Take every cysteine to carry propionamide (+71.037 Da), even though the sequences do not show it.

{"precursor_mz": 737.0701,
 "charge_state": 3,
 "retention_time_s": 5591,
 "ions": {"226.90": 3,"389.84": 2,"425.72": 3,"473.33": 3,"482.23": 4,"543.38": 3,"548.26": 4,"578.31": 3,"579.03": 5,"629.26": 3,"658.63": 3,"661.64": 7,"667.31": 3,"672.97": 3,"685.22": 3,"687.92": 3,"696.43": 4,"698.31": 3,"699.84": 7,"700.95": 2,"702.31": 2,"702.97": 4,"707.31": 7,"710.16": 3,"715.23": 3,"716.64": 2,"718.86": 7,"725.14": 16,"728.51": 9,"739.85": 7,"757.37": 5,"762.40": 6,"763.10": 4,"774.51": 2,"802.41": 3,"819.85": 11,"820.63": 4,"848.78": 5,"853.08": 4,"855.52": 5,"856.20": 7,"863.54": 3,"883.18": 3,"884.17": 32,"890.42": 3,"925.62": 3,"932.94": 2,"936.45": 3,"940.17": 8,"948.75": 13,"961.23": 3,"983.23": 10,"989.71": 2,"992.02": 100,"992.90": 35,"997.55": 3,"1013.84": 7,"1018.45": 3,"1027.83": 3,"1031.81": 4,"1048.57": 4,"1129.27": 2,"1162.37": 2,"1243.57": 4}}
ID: IISEGAN(deam)GPLTPEADEILIKK (prob. 0.60)
Neutral mass: 2208.188 Da
Marked peaks: 578.31 = y10 2+ | 762.40 = y14 2+ | 819.85 = y15 2+ | 884.17 = y17 2+ | 948.75 = y18 2+ | 992.02 = y19 2+ | 1048.57 = y20 2+ | 983.23 = y19-H2O 2+ | 482.23 = b5-H2O | 725.14 = b15-H2O 2+ or y13-H2O 2+

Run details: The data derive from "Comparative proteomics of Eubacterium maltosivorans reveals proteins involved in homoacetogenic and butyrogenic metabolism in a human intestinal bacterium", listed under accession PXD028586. Material from Eubacterium maltosivorans was analysed. Cells harvested at late exponential phase; in-stage-tip preparation with DTT reduction, acrylamide alkylation, on-tip trypsin digestion on C18 membranes; nanoLC-MS/MS on an LTQ-Orbitrap XL. Sample conditions: material: cells; time: late exponential phase. Proteolysis was carried out with trypsin. Note that fragmentation was by CID. Fragment m/z values are accurate only to about 0.5.